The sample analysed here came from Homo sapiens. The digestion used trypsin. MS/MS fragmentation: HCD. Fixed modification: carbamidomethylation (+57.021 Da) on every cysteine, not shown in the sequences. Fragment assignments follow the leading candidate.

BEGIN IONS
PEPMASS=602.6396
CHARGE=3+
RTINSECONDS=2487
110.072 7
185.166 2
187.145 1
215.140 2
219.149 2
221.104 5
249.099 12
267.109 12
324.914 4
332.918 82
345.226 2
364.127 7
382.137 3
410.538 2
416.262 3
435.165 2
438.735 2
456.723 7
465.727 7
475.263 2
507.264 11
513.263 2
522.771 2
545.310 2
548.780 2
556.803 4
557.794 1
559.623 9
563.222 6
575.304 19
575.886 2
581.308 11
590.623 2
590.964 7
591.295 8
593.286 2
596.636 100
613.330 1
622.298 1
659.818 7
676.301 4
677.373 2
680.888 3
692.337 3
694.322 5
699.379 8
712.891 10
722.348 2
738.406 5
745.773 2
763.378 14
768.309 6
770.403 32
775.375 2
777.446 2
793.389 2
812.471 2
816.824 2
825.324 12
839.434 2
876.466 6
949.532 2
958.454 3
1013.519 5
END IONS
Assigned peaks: y3 345.226 | y4 416.262 | y5 545.310 | y6 692.337 | y7 763.378 | y8 876.466 | y8^2+ 438.735 | y9 1013.519 | y9^2+ 507.264 | y10^2+ 556.803 | y12^2+ 677.373 | y13^2+ 712.891 | y14^2+ 770.403 | y15^3+ 559.623 | b2 267.109 | b3 382.137 | b6 694.322 | b7 793.389 | b8^2+ 465.727 | b10^2+ 557.794 | y7-CH4SO 699.379 | y9-CH4SO^2+ 475.263 | y13-CH4SO^2+ 680.888 | y14-CH4SO^2+ 738.406 | b2-H2O 249.099 | b3-H2O 364.127 | b4-H2O 435.165 | b5-H2O 563.222 | b6-H2O 676.301 | b7-H2O 775.375 | b8-H2O^2+ 456.723 | b9-H2O^2+ 513.263 | b10-H2O^2+ 548.780 | b11-H2O^2+ 622.298 | b13-H2O^2+ 722.348 | parent-CH4SO^3+ 581.308 | parent-H2O^3+ 596.636 | immonium H 110.072
Proposed peptide: EHDAQIVHIAM(+15.99)EAGLR - 0.99
Protein: Roquin-2 (RC3H2, Q9HBD1) | Position in protein: 279-294 | Neutral mass: 1804.897 Da | Residues whose order the peaks leave open: Q5-I6, G14-R16